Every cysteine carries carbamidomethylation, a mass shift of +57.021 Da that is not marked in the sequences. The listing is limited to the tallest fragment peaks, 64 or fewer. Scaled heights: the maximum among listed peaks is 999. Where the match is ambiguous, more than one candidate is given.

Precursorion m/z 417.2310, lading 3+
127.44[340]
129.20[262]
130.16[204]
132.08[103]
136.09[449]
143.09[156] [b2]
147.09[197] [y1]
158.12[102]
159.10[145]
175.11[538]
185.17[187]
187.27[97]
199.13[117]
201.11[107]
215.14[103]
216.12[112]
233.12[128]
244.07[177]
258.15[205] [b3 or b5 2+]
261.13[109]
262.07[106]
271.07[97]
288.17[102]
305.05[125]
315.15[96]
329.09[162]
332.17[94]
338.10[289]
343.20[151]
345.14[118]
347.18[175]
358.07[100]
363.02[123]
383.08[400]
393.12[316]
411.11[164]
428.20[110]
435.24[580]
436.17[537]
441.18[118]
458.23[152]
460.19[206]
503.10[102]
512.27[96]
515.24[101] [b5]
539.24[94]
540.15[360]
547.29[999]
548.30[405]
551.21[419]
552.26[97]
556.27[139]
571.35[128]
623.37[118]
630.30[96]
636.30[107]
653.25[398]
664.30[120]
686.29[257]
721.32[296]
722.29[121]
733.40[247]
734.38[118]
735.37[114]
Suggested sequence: AADKELFNTLK
P(correct): 60%
Measured neutral mass: 1248.671 Da

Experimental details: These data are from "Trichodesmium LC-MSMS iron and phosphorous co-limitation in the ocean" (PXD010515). The sample was sourced from Trichodesmium erythraeum IMS101. The proteins had been digested by trypsin. The instrument in this experiment was Orbitrap Fusion. Fragment masses are of low resolution, good to about 0.5 m/z.